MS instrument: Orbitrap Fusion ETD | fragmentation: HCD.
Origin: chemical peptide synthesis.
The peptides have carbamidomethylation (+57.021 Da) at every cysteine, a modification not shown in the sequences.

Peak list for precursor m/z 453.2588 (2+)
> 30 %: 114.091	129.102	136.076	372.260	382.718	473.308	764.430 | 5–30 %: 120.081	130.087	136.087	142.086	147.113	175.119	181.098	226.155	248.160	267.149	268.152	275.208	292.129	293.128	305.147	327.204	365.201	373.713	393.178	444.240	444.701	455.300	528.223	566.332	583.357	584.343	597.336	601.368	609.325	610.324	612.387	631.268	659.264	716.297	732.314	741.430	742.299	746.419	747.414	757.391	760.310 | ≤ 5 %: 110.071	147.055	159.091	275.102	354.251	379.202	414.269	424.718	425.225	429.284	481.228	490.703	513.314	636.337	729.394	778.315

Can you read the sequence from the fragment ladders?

The precursor appears at m/z 453.2588 with charge 2+; its neutral mass is 904.503 Da.

Here is the y series, read from the C-terminus and starting from water plus a proton (19.018):
y1 147.113: +128.095 = K
y2 275.208: +128.095 = K
y3 372.260: +97.052 = P
y4 473.308: +101.048 = T
y5 601.368: +128.060 = Q
y6 764.430: +163.062 = Y
The last y ion falls 141.08 short of MH+, which corresponds to V with the terminal +42.01

b ions: N-terminus first, starting mass one proton (1.007):
b1 142.086: +141.079 = V with the terminal +42.01
b2 305.147: +163.061 = Y

Spectrum assigned to [Acetyl]-VYQTPKK (calc. 904.502 Da).

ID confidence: high
Explained peaks: 114.091 (a1+) | 129.102 (y1-H2O+) | 130.087 (y1-NH3+) | 136.076 (imm(Y)) | 142.086 (b1+) | 147.113 (y1+) | 226.155 (internal PK) | 275.208 (y2+) | 292.129 (internal YQ) | 305.147 (b2+) | 327.204 (internal TPK) | 354.251 (y3-H2O+) | 372.260 (y3+) | 373.713 (y6-H2O++) | 382.718 (y6++) | 393.178 (internal YQT) | 455.300 (y4-H2O+) | 473.308 (y4+) | 583.357 (y5-H2O+) | 584.343 (y5-NH3+) | 601.368 (y5+) | 746.419 (y6-H2O+) | 764.430 (y6+)